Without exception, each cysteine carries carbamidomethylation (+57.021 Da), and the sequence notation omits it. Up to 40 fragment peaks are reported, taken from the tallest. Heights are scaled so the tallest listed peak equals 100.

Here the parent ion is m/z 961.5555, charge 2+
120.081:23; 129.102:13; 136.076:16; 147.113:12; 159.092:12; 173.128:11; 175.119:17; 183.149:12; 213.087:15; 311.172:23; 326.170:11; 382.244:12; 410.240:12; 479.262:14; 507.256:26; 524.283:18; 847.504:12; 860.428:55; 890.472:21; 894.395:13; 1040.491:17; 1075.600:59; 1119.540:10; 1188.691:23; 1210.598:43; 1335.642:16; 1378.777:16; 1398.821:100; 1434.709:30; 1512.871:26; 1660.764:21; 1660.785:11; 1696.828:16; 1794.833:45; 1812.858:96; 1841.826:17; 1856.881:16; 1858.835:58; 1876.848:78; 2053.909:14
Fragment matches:
y1	147.113
y11	1075.600
y12	1188.691
y14	1398.821
y15	1512.871
b4	311.172
b5	410.240
b6	524.283
b9	847.504
b6-17	507.256
a2	129.102
a5	382.244
Potential peptides:
  VGGPVNPLLGDVGLSTVISK, probability 0.90
Modifications: none
Formula: C86H148N22O27
Calculated monoisotopic mass: 1921.0884 Da
Precursor mass error: +4.2 ppm

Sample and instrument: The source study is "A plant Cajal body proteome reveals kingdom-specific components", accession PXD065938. The analysed material came from Nicotiana benthamiana. Sample details: material: leaf nuclear fractions and isolated Cajal bodies; extract: fluorescence-activated sorted nuclei and particles, crosslink reversed; method: label-free, Orbitrap Exploris 480, top20 HCD; pooled peak list. Enzymatic digestion was performed using trypsin. Multiply charged fragments may be listed at their singly charged m/z, since the data were charge-deconvoluted.